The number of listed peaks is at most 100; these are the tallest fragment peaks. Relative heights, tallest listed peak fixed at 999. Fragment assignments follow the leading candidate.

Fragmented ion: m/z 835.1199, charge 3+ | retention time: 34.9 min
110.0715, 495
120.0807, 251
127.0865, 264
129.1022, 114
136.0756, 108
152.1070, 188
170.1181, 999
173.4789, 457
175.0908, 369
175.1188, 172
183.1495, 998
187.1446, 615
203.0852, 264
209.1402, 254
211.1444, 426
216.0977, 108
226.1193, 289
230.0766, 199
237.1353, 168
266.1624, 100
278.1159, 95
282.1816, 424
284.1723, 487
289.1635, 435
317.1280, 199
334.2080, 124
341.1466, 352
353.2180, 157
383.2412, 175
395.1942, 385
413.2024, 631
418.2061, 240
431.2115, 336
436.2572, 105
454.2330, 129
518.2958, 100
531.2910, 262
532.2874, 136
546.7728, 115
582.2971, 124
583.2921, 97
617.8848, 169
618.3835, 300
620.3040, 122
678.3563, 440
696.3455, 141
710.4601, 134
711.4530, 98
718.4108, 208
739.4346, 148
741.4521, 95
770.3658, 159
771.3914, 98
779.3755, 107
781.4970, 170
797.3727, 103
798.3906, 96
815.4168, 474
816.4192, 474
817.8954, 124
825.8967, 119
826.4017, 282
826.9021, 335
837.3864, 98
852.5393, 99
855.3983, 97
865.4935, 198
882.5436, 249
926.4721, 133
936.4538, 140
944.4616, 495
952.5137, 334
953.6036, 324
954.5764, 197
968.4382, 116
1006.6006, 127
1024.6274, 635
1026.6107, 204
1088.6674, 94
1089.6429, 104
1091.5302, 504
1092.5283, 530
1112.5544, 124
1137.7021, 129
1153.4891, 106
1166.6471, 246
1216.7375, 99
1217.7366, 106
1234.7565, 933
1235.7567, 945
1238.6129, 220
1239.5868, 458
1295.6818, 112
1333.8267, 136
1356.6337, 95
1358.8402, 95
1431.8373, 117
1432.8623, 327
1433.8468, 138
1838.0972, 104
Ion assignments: y2 (284.1723) | y3 (383.2412) | y5 (710.4601) | y6 (781.4970) | y7 (882.5436) | y9 (1024.6274) | y10 (1137.7021) | y11 (1234.7565) | y11++ (617.8848) | y12 (1333.8267) | b2 (203.0852) | b3 (317.1280) | y1-H2O (129.1022) | y2-H2O (266.1624) | y9-H2O (1006.6006) | y11-H2O (1216.7375) | y11-NH3 (1217.7366) | b11-NH3 (1153.4891) | a2 (175.0908) | imm. H (110.0715) | y11 iso1 (1235.7567)
Possible peptides:
1. AMNPQDLQNTGVPIAATAK(hib)LVHK (90%)
Modifications: hydroxyisobutyrylation on K19
Chemical formula: C109H183N31O34S
Monoisotopic mass: 2502.3264 Da
Mass error: +4.6 ppm
Matched intensity: 24%
Bonds covered: 11 of 22
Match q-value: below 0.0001
Protein match: Rab3 GTPase-activating protein non-catalytic subunit (Rab3gap2, Q8BMG7)
Location: 1316-1338
Organism: Mus musculus

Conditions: The sample originates from Mus musculus. Protein digestion was performed with trypsin. Instrument: Q Exactive Plus (fragmentation by HCD).